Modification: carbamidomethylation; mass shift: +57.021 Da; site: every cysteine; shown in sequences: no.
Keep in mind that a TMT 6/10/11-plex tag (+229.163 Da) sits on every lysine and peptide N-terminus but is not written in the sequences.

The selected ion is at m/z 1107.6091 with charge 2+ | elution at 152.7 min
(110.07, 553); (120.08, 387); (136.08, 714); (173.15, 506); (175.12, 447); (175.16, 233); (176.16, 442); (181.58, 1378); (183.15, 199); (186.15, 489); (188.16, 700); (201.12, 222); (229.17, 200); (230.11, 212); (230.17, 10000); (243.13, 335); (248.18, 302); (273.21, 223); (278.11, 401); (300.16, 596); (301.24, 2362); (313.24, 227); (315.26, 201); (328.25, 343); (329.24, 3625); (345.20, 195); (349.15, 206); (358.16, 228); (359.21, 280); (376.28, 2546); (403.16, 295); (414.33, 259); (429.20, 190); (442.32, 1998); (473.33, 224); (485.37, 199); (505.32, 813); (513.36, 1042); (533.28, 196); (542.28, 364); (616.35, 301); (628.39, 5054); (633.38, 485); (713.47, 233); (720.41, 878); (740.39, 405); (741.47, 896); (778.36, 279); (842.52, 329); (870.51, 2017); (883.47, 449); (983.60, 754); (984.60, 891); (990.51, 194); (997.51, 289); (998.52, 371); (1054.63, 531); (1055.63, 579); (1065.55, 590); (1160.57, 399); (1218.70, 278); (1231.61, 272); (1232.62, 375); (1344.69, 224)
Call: VLADIELAYNYSQEK
Confidence: confident, 99%
Modifications: only the fixed ones | Error: +2.3 ppm | Explained intensity: 79% | Backbone bonds with an ion: 14 of 14 | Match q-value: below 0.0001 | Protein: NACHT and WD repeat domain-containing protein 2 (Nwd2, Q6P5U7) | Position in protein: 873-887 | Precursor neutral mass: 2213.204 Da
Peak assignments: {"y1": 376.28, "y2": 505.32, "y3": 633.38, "y4": 720.41, "y5": 883.47, "y6": 997.51, "y7": 1160.57, "y8": 1231.61, "y9": 1344.69, "b1": 329.24, "b2": 442.32, "b3": 513.36, "b4": 628.39, "b5": 741.47, "b6": 870.51, "b7": 983.60, "b8": 1054.63, "y3-NH3": 616.35, "a1": 301.24, "a2": 414.33, "a3": 485.37, "a5": 713.47, "a6": 842.52, "internal-IE": 243.13, "internal-YN": 278.11, "internal-LAD": 300.16, "internal-AYN": 349.15, "internal-DIE": 358.16, "internal-ADIE": 429.20, "imm Y": 136.08, "cleaved tag": 230.17, "b7 13C": 984.60, "b8 13C": 1055.63, "y8 13C": 1232.62}

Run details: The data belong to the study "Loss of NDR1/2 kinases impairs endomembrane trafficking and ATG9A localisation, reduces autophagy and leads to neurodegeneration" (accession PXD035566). The analysed material came from Mus musculus. Recorded for this sample: strain: C57BL/6J background; material: hippocampus; time: postnatal day 20; extract: total proteome (phospho-enrichment flow-through), high-pH reversed-phase fraction; tmt mix: 5 control and 5 Ndr1/2 double knockout hippocampi; fraction: high-pH fraction 4. Protease for the digest: trypsin. Mass spectrometer Orbitrap Eclipse, fragmentation HCD.